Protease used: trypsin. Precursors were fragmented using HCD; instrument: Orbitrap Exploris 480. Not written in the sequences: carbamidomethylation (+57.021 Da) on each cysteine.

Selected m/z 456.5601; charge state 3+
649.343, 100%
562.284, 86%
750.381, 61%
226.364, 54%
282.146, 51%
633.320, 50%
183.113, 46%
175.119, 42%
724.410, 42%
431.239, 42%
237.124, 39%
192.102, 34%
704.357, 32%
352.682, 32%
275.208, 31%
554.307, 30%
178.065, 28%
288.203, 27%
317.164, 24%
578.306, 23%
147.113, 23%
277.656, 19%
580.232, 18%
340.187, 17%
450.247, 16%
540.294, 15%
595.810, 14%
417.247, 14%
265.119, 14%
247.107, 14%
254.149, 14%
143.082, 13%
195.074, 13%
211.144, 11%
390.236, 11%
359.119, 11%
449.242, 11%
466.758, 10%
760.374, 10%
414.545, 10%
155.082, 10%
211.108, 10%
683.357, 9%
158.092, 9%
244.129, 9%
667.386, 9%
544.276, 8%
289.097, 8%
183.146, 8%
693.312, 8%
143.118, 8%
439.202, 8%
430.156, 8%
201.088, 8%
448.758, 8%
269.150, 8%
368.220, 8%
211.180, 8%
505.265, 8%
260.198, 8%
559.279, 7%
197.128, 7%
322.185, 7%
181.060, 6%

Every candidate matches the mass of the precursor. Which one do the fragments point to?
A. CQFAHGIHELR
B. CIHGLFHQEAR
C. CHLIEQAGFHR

Select A (CQFAHGIHELR). b and y ion matches: 11 for A, 1 for B and 1 for C.

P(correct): 0.99
Peak labels: 175.119 = y1, 724.410 = y6, 431.239 = y7++, 554.307 = y4, 288.203 = y2, 277.656 = y4++, 540.294 = y9++, 595.810 = y10-NH3++, 417.247 = y3, 466.758 = y8++, 158.092 = y1-NH3, 667.386 = y5, 289.097 = b2